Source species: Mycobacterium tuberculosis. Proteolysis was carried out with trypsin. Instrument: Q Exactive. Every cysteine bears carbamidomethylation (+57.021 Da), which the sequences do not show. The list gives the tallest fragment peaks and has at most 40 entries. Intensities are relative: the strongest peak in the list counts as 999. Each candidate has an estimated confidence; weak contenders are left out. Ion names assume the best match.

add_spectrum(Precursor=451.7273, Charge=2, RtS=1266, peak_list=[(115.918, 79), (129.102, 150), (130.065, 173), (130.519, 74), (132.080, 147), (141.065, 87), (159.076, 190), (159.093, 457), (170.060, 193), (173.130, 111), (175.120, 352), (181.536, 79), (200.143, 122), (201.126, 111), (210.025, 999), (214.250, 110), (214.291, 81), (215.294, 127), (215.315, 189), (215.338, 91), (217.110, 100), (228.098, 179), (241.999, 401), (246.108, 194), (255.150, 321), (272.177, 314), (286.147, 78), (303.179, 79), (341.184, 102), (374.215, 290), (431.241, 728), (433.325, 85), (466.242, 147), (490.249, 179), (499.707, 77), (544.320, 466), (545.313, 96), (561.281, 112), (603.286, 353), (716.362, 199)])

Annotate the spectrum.
y1 +R = 175.120, y2 +Q = 303.179, y3 +A = 374.215, y5 +ND = 603.286, a2 = 272.177, immonium W = 159.093

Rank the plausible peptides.
WLNDAQR
Est. probability: 99%